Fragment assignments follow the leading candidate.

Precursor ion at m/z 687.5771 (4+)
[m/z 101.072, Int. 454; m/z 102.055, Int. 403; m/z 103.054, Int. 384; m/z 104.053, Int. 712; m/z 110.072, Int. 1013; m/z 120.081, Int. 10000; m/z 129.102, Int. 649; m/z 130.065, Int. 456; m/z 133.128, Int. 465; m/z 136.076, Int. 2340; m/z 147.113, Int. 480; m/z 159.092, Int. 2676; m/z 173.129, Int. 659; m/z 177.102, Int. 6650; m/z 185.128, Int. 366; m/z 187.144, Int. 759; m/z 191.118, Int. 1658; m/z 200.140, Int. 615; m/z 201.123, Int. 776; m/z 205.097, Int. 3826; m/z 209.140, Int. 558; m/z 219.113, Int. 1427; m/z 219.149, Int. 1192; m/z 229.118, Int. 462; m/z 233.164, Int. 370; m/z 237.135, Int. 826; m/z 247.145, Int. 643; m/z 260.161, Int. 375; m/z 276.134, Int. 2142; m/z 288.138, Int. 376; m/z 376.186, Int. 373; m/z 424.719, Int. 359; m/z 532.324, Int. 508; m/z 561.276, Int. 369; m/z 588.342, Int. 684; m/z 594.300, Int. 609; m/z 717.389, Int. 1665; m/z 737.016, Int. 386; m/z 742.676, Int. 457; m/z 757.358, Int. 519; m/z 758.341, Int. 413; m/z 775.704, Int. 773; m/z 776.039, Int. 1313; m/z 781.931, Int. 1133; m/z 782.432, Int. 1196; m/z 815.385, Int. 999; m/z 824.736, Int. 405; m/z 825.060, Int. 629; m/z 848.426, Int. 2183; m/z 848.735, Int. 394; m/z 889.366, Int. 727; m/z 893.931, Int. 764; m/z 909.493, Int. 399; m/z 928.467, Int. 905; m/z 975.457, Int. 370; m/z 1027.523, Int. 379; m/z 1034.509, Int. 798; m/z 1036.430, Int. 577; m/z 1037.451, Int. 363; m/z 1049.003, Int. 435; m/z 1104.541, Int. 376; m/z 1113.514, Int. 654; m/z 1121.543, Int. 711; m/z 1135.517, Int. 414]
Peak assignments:
147.113 → y1
588.342 → y5
717.389 → y6
848.426 → y7
424.719 → y7(2+)
1034.509 → y8
1121.543 → y9
561.276 → y9(2+)
893.931 → y15(2+)
975.457 → y16(2+)
1049.003 → y17(2+)
1113.514 → y18(2+)
742.676 → y18(3+)
775.704 → y19(3+)
824.736 → y20(3+)
205.097 → b2
276.134 → b3
129.102 → y1-H2O
177.102 → a2
191.118 → internal FA-CO
201.123 → internal VE-CO
219.113 → internal FA
219.149 → internal FV-CO
229.118 → internal VE
247.145 → internal FV
376.186 → internal FVE
101.072 → immonium Q
102.055 → immonium E
104.053 → immonium M
110.072 → immonium H
120.081 → immonium F
136.076 → immonium Y
159.092 → immonium W
776.039 → y19(3+) isotope
Best hit: GFAFVEFYHLQDATSWMEANQKK
Conf.: 99%
Precursor error: -2.1 ppm; Bond coverage: 13 of 22; Protein: RNA-binding protein 5 (RBM5, P52756); Protein positions: 141-163; Organism: Homo sapiens; Observed mass: 2746.279 Da

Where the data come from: The origin of the sample is Homo sapiens. The sample: extract: whole proteome; method: triplex SILAC (light/medium/heavy), basic reversed-phase fractionation, Q Exactive; silac mix: light lenalidomide 1 uM, medium lenalidomide 10 uM, heavy DMSO; fraction: 04. The proteins were cleaved with trypsin. The technique used to fragment the peptides was HCD.